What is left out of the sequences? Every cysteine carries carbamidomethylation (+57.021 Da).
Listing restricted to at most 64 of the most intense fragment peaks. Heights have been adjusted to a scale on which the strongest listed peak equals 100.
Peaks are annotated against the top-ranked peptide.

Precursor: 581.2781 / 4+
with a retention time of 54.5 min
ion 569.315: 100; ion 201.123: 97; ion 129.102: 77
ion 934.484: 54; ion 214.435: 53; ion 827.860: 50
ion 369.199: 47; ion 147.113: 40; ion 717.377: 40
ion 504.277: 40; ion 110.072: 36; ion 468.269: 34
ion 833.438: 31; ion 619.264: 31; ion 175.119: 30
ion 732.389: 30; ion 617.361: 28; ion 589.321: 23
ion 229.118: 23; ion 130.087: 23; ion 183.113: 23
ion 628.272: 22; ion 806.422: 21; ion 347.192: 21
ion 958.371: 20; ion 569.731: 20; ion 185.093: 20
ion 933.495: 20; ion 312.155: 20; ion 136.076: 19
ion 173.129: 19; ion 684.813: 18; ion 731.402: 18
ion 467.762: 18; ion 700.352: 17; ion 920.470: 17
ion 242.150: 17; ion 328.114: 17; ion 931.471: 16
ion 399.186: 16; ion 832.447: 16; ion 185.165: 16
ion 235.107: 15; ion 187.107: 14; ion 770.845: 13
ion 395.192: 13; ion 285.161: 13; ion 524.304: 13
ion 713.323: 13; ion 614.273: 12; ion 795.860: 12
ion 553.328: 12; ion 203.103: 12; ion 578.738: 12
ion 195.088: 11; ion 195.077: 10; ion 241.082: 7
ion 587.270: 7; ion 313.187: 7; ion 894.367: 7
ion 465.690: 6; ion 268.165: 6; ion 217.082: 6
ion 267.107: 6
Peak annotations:
y1: 175.119
y3: 369.199
y4: 468.269
y5: 569.315
y5++: 285.161
b8: 958.371
b10++: 578.738
b11++: 628.272
b12++: 684.813
b13++: 713.323
b15++: 827.860
b8-CH4SO: 894.367
b10-H2O++: 569.731
b11-H2O++: 619.264
Imm-H: 110.072
Plausible peptides:
- REDM(+15.99)TDGHPTVIGNDVTVGHR: confident, 99%
Mods: oxidation on M4
Precursor error: +0.6 ppm
Explained intensity: 30%
Bond coverage: 10 of 20
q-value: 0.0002
Neutral mass: 2321.083 Da
Order not shown by the fragments: R1-H8, P9-T10, N14-D15, G19-H20

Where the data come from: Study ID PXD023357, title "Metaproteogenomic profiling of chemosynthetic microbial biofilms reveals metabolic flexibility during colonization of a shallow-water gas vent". Experimental condition: organism: microbial mat metagenome (Epsilon- and Gammaproteobacteria); material: filamentous microbial biofilm; setting: shallow-water marine gas vent, about 3 m depth; extract: total protein, Laemmli buffer and urea, in-gel trypsin digest; method: label-free nanoLC-MS/MS, C18, Q Exactive HF, data-dependent acquisition. For digestion, trypsin was used.